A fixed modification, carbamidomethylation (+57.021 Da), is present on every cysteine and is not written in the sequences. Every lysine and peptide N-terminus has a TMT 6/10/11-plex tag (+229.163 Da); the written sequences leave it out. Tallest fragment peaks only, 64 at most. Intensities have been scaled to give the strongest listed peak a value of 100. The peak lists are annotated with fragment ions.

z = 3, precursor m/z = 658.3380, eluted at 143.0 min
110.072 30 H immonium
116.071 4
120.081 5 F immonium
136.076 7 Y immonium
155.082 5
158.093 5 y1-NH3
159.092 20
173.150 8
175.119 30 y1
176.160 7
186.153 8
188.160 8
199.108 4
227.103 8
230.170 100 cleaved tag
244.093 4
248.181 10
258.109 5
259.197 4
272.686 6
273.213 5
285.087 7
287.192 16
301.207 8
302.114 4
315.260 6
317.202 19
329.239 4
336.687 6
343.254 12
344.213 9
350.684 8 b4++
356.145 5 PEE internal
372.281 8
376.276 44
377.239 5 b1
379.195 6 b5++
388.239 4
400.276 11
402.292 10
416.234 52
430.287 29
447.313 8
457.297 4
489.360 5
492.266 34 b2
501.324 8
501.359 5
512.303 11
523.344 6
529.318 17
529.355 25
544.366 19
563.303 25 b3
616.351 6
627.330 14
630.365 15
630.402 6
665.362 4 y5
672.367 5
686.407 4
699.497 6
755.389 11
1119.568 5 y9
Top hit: FDAHGPPEEVLYVDR - confident
PTMs: only the fixed ones
Formula: C87[13C]4H134N21[15N]O27
Precursor error: +1.4 ppm
Share of listed intensity explained: 34%
Bonds covered: 8 of 14
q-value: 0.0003
Residues whose order the peaks leave open: P7-V10, L11-D14

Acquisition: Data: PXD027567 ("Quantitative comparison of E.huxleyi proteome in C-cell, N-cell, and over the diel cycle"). The sample was taken from Emiliania huxleyi. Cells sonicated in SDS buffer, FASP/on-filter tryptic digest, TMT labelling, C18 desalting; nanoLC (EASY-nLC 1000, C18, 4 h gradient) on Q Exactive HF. Digestion protease: trypsin. These are HCD spectra acquired on Q Exactive HF.